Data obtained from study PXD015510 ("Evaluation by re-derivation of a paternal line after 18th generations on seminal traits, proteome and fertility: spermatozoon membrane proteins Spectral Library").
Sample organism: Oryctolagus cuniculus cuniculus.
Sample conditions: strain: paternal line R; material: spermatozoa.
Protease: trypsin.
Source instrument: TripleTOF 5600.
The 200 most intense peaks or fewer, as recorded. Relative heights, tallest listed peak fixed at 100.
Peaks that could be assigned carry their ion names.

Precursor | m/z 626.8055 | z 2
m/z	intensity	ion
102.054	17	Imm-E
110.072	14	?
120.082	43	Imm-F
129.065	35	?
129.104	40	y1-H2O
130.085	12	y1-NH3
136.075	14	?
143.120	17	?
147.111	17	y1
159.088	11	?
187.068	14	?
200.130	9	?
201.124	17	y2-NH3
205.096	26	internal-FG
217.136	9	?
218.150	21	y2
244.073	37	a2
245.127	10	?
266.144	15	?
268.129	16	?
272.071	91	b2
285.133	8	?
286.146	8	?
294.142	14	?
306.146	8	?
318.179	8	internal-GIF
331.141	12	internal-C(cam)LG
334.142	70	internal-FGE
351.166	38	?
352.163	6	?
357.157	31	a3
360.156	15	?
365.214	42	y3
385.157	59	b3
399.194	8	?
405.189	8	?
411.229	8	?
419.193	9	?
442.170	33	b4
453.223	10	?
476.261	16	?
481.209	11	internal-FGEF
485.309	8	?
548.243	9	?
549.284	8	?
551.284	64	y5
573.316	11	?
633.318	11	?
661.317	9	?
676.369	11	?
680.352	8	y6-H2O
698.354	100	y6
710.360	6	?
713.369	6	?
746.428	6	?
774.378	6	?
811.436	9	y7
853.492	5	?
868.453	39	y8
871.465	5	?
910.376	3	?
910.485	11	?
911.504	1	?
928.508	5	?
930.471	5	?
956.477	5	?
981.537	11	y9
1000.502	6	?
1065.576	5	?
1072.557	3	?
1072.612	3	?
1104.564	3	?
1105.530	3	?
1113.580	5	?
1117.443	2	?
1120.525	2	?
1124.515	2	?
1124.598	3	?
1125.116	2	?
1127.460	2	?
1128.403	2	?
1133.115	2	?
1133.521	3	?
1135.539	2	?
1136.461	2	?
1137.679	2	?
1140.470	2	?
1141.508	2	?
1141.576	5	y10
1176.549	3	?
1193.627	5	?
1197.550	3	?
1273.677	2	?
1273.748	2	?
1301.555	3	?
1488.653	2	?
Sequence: (pyro)-QC(cam)LGIFGEFAK - 99%
PTMs: cyclisation to pyroglutamate on the N-terminus and carbamidomethylation on C2
Theoretical neutral mass: 1251.5958 Da
Precursor error: +0.5 ppm
Backbone bonds with an ion: 9 of 10
From protein: ADAM metallopeptidase domain 18 (G1TTF3)
Location: 398-408
Species: Oryctolagus cuniculus
Neutral mass: 1251.596 Da